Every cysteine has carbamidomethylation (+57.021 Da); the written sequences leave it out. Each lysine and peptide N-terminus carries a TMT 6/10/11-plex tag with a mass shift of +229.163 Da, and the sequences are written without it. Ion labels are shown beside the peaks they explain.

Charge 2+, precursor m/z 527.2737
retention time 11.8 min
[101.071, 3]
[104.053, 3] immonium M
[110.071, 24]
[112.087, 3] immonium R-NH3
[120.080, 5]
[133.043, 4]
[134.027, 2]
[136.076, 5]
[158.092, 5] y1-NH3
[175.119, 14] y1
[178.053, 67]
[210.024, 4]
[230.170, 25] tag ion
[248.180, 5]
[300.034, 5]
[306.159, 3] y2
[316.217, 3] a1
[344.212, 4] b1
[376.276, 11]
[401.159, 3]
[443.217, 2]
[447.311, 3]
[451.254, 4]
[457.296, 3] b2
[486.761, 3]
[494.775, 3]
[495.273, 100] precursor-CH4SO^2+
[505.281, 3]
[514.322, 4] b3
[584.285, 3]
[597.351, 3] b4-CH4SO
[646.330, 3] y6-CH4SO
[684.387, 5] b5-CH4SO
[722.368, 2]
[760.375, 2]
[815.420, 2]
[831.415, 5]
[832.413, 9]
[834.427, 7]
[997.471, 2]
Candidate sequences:
* NLGM[Oxidation]SMR: 0.90
Modifications: oxidation on M4
Error: +1.8 ppm
Explained intensity: 49%
Bonds covered: 5 of 6
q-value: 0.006
Organism: Gallus gallus
Precursor neutral mass: 1052.533 Da

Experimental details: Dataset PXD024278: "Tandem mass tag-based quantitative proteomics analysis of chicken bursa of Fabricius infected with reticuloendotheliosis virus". Sample species: Gallus gallus. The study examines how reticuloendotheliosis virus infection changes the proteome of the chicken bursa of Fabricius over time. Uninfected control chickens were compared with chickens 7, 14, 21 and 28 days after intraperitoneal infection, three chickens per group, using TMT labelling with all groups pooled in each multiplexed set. Conditions of this sample: strain: specific-pathogen-free chicken; material: bursa of Fabricius; fraction: 5. Proteolysis: trypsin. Instrument: Q Exactive Plus (fragmentation by HCD).